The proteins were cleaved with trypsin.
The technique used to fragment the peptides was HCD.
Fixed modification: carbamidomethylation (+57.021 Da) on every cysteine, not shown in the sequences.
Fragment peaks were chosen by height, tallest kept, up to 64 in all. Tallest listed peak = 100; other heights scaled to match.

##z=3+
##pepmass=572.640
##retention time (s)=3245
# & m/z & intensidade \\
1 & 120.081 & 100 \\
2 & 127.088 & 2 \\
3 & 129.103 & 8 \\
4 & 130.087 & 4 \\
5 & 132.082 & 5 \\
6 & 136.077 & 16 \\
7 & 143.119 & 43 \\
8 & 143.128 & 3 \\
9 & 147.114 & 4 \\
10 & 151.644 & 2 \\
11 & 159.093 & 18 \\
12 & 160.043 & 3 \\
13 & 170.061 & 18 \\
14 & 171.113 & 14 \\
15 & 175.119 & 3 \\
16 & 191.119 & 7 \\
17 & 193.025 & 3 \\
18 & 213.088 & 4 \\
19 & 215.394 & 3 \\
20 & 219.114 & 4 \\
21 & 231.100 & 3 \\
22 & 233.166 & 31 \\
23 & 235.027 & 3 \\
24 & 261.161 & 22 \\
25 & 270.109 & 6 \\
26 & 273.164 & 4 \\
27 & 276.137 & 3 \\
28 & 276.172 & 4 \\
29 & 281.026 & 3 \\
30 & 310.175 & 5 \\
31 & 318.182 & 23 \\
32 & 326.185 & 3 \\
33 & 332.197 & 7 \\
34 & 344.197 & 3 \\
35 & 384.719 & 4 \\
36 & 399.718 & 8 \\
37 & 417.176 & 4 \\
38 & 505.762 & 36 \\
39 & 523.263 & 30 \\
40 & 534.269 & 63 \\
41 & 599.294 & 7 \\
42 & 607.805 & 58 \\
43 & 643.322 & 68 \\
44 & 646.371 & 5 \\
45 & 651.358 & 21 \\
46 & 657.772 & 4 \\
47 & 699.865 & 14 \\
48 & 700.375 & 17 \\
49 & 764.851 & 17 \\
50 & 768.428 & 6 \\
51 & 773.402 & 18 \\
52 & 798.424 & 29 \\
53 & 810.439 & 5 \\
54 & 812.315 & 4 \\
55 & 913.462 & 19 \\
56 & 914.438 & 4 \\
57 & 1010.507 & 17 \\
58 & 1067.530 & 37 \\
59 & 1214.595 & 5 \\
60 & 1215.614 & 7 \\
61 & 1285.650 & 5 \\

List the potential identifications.
GIFLAFGPDFKSNFR
Confidence in the match: 0.99
Could also be: n/a

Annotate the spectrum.
120.081 Imm-F; 643.322 y11^2; 534.269 y9^2; 607.805 y10^2; 143.119 a2; 1067.530 y9; 505.762 y8^2; 233.166 IF-CO internal; 523.263 y4; 798.424 y6; 318.182 b3; 261.161 IF internal; 651.358 y5; 913.462 y7; 773.402 y13^2; 1010.507 y8; 171.113 b2; 699.865 y12^2; 399.718 y6^2; 191.119 AF-CO internal; 599.294 y10-NH3^2; 332.197 FLA internal; 270.109 GPD internal; 1214.595 y10; 1285.650 y11; 417.176 FGPD internal; 213.088 PD internal; 276.172 FK internal; 219.114 AF internal; 276.137 AFG internal; 326.185 y5^2; 175.119 y1

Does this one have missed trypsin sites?
1 left uncut: after K11.

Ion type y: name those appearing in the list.
y1, y4, y5, y6, y7, y8, y9, y10, y11, y12 and y13.

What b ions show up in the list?
b2 and b3.

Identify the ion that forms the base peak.
Ion Imm-F is the peak at m/z 120.081: the immonium ion of phenylalanine.